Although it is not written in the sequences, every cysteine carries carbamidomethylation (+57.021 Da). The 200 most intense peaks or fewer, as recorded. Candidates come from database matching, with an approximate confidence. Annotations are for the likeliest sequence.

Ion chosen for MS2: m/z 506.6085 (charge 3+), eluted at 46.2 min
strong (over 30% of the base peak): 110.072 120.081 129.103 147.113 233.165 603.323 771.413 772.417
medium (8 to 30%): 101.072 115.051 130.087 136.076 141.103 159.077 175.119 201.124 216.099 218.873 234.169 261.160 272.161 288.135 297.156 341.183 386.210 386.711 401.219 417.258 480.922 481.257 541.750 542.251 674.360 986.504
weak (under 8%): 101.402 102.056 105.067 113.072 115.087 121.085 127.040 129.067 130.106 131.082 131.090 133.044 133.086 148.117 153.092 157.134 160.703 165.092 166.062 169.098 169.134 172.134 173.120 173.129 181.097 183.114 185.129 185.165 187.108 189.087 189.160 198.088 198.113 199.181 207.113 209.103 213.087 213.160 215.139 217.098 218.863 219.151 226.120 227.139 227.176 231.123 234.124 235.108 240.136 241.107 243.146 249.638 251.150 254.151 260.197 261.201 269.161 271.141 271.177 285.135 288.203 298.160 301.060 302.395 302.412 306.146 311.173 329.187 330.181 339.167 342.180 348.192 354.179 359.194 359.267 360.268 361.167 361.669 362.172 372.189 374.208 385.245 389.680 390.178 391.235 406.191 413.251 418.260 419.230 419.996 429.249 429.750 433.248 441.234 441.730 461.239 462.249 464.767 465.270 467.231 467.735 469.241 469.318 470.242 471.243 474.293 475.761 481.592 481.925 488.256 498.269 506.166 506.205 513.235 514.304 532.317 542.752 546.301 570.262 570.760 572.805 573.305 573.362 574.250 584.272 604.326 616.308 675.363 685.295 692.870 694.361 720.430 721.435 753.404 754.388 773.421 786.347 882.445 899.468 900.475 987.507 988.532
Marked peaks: immonium Q 101.072; immonium E 102.056; immonium F 120.081; immonium F isotope 121.085; internal-AG 129.067; internal-SA-CO 131.082; internal-PA-CO 141.103; internal-AL-CO 157.134; internal-SA 159.077; internal-PA 169.098; internal-LS-CO 173.129; y1 175.119; internal-LS-H2O 183.114; internal-AL 185.129; internal-SQ-H2O 198.088; internal-LS 201.124; internal-FS-CO 207.113; internal-SQ 216.099; internal-FS-H2O 217.098; internal-QP 226.120; a2 233.165; a2 isotope 234.169; internal-FS 235.108; internal-SAL-H2O 254.151; b2 261.160; internal-SAL 272.161; internal-FSA-H2O 288.135; internal-QPA 297.156; internal-QPA isotope 298.160; internal-FSA 306.146; b3-H2O 330.181; b3 348.192; internal-QPAG 354.179; internal-SALS 359.194; internal-EK(gg) 372.189; y6^2 386.210; y6^2 isotope 386.711; a4 391.235; b4-H2O 401.219; y2 417.258; y2 isotope 418.260; b4 419.230; y7-H2O^2 441.234; y7-NH3^2 441.730; b5-H2O 514.304; b5 532.317; y3 546.301; y4 603.323; y4 isotope 604.326; y5 674.360; y5 isotope 675.363; y6-H2O 753.404; y6-NH3 754.388; y6 771.413; y6 isotope 772.417; y6 2nd isotope 773.421; y7-NH3 882.445; y7 899.468; y7 isotope 900.475; y8 986.504; y8 isotope 987.507
Putative peptide: LFSALSQPAGEK(gg)R [high]
Mods: a diglycine remnant of ubiquitin on K12
Bond coverage: 11 of 12
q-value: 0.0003
Protein: Dynein axonemal assembly factor 9 (DNAAF9, Q5TEA3)
Location: 680-692
Organism: Homo sapiens
Observed mass: 1516.804 Da
Residues whose order the peaks leave open: L1-F2

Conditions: The sample was sourced from Homo sapiens. The study develops a data-independent acquisition workflow for antibody-enriched diGly (ubiquitin remnant) peptides and applies it to TNF signaling and the circadian ubiquitinome in human cell lines. Sample conditions: strain: U2OS; material: cells; treatment: MG132 (proteasome inhibitor); dose: 10 µM; time: 4 h; medium: DMEM with 10% fetal bovine serum; extract: diGly (K-ε-GG) antibody enrichment; fraction: pool P2. Protease: trypsin. Fragmentation: HCD; instrument: Q Exactive.